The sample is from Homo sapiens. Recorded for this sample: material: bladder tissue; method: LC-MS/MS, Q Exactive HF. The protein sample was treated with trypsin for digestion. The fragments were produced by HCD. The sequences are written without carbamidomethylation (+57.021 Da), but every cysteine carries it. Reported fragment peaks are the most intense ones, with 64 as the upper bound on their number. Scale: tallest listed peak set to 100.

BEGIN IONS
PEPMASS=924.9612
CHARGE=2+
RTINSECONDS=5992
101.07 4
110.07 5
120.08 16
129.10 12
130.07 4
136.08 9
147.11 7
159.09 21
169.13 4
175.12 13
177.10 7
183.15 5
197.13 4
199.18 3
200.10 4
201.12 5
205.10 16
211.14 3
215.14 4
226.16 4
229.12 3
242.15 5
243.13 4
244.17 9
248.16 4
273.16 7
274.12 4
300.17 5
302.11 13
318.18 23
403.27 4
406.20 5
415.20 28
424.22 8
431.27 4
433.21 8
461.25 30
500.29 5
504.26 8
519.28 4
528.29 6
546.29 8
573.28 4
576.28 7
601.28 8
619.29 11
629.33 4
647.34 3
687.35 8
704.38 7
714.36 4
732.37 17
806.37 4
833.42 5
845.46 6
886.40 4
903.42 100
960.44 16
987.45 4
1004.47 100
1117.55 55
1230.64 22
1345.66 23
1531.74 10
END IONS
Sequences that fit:
1) GFIWDLITPTEDGQTR (99%)
PTMs: none; Chemical formula: C83H125N21O27; Calculated monoisotopic mass: 1847.9054 Da; Precursor mass error: +1.3 ppm; Bonds covered: 11 of 15; Protein match: Chromodomain-helicase-DNA-binding protein 9 (CHD9, Q3L8U1); Residues: 1551-1566; Organism: Homo sapiens; Observed mass: 1847.908 Da; Residues the ladder does not order: G1-F2, T10-E11, G13-T15
Identified fragments:
1004.47: y9
903.42: y8
1117.55: y10
461.25: y4
415.20: internal IWD
318.18: b3
1345.66: y12
1230.64: y11
159.09: W immonium
732.37: b6
120.08: F immonium
205.10: b2
302.11: internal WD
175.12: y1
619.29: b5
1531.74: y13
504.26: b4
601.28: b5-H2O
576.28: y5
177.10: a2
704.38: a6
528.29: internal IWDL
845.46: b7
201.12: internal DL-CO
300.17: b3-H2O
215.14: internal IT
886.40: y8-NH3
101.07: Q immonium
197.13: internal IT-H2O
274.12: internal WD-CO
806.37: y7
714.36: b6-H2O
229.12: internal DL